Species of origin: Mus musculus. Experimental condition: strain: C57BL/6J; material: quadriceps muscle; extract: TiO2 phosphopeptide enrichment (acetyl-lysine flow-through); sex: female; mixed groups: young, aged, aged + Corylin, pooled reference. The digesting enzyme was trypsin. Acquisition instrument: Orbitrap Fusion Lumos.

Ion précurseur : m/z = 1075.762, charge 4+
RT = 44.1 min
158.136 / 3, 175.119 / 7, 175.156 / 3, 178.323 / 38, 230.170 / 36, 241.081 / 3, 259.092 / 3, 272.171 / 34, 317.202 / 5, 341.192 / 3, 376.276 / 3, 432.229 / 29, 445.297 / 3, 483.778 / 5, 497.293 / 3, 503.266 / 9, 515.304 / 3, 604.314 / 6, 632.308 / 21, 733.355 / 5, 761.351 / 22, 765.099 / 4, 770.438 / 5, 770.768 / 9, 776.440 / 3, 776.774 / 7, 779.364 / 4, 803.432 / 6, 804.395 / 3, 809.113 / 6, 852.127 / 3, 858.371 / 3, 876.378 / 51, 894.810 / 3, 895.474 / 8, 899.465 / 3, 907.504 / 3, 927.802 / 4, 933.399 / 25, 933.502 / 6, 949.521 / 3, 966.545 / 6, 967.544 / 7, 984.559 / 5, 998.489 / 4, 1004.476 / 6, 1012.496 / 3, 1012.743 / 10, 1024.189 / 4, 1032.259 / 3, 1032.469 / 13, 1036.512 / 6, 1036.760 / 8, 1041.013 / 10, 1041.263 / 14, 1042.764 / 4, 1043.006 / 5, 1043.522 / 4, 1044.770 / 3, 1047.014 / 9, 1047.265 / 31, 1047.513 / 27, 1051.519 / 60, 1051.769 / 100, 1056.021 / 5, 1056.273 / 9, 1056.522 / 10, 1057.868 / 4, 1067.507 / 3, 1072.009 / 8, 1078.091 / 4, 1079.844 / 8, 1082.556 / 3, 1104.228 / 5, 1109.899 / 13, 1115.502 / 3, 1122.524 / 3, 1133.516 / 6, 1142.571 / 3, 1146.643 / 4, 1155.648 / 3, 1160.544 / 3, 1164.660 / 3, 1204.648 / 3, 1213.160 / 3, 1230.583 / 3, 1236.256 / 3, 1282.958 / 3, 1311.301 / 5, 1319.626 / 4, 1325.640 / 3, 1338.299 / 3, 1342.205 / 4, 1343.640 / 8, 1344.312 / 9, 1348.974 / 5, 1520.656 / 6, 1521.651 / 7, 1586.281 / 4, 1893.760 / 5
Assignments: 175.119 (y1) | 230.170 (cleaved tag) | 272.171 (y2) | 317.202 (b1) | 341.192 (y3-H3PO4) | 432.229 (b2) | 483.778 (y8-H3PO4(2+)) | 497.293 (y4-H3PO4) | 503.266 (b3) | 604.314 (a4) | 632.308 (b4) | 733.355 (a5) | 761.351 (b5) | 858.371 (b6-H2O) | 876.378 (b6) | 899.465 (int(PK[TMT6plex]AEED)) | 933.399 (b7) | 966.545 (y8-H3PO4) | 967.544 (y8-H3PO4+i) | 1004.476 (a8) | 1032.469 (b8) | 1056.522 (y23(3+)) | 1115.502 (b9-H2O) | 1122.524 (b25(3+)) | 1133.516 (b9) | 1520.656 (b13) | 1521.651 (b13+i) | 1893.760 (b16)
Assignment: [TMT6plex]-SDAEEDGVTGSQDEEDSK[TMT6plex]PK[TMT6plex]AEEDEILNRS[Phospho]PR (prob. 50%); alternatively [TMT6plex]-SDAEEDGVTGSQDEEDS[Phospho]K[TMT6plex]PK[TMT6plex]AEEDEILNRSPR (prob. 45%)
The peaks do not settle the modification site.
Protein's organism: Mus musculus